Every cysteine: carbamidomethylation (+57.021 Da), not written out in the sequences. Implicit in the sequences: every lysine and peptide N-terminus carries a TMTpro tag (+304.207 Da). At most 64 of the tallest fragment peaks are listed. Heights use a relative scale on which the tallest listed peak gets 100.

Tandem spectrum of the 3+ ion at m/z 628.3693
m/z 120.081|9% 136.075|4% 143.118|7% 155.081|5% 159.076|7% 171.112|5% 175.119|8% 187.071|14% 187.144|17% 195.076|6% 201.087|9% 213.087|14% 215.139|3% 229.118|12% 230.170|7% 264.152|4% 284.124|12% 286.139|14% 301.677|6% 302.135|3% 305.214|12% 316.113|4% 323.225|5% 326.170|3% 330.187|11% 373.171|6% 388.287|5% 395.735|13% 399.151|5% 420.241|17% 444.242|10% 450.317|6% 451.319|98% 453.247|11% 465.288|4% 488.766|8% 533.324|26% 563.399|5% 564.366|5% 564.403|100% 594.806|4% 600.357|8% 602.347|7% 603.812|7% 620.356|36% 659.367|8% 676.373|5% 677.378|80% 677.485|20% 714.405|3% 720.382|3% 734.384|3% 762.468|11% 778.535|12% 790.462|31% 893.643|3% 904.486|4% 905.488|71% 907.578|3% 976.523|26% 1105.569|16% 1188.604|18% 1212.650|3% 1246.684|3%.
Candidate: DLSGLDAETLLK, 99%
Mods: only the fixed ones | Mass error: -2.5 ppm | Share of listed intensity explained: 78% | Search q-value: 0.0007 | Observed mass: 1882.086 Da | Order not fixed by the main ion series: none
Assigned peaks: [(564.403, "y2"), (451.319, "y1"), (677.378, "b4"), (905.488, "b6"), (620.356, "b3"), (790.462, "b5"), (976.523, "b7"), (533.324, "b2"), (677.485, "y3"), (1188.604, "b9-H2O"), (420.241, "b1"), (187.144, "internal TL-CO"), (1105.569, "b8"), (187.071, "internal DA"), (286.139, "internal GLD"), (778.535, "y4"), (284.124, "internal AET-H2O"), (305.214, "whole tag"), (229.118, "internal LD"), (762.468, "a5"), (201.087, "internal AE"), (659.367, "b4-H2O"), (159.076, "internal DA-CO"), (602.347, "b3-H2O"), (143.118, "internal GL-CO"), (373.171, "internal SGLD"), (171.112, "internal GL"), (316.113, "internal DAE"), (302.135, "internal AET"), (215.139, "internal TL"), (907.578, "y5")]

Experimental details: The sample is from Homo sapiens. Digestion of the proteins employed trypsin. Measured on Orbitrap Exploris 480 (HCD).